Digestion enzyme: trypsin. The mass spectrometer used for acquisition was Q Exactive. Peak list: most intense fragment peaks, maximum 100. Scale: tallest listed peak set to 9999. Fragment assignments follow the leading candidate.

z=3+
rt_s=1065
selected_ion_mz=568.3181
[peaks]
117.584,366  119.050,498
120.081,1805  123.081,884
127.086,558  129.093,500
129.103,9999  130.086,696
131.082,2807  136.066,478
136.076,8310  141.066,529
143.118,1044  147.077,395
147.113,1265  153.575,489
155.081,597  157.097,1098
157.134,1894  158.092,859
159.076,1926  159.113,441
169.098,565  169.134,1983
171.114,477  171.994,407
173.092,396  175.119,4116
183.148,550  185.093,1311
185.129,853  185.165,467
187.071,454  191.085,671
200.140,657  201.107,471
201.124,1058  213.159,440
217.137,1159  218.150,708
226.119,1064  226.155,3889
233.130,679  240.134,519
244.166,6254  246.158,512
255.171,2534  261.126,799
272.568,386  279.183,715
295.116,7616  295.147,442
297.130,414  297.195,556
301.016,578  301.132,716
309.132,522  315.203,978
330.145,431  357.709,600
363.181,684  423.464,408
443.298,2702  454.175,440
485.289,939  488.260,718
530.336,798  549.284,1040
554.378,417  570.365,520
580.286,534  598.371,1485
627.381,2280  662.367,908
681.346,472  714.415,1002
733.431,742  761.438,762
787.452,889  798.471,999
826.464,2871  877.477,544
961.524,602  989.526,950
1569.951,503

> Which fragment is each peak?
129.103 → y1-H2O+
136.076 → immonium Y
826.464 → b8+
131.082 → a2+
443.298 → y4+
627.381 → y6+
159.076 → b2+
598.371 → b6+
147.113 → y1+
201.124 → y2-NH3+
714.415 → y7+
798.471 → a8+
989.526 → b9+
485.289 → b5+
530.336 → y5+
218.150 → y2+
130.086 → y1-NH3+
200.140 → y2-H2O+
961.524 → a9+
357.709 → y7++
297.195 → PKA internal
877.477 → y8+
141.066 → b2-H2O+

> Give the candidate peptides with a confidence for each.
SAGIRIPMYSPSPKAK (0.99)

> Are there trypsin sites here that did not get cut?
After R5 and K14; 2 in total.

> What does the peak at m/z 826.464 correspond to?
m/z 826.464 is labelled b8+, which refers to the first 8 residues (SAGIRIPM), charge 1+.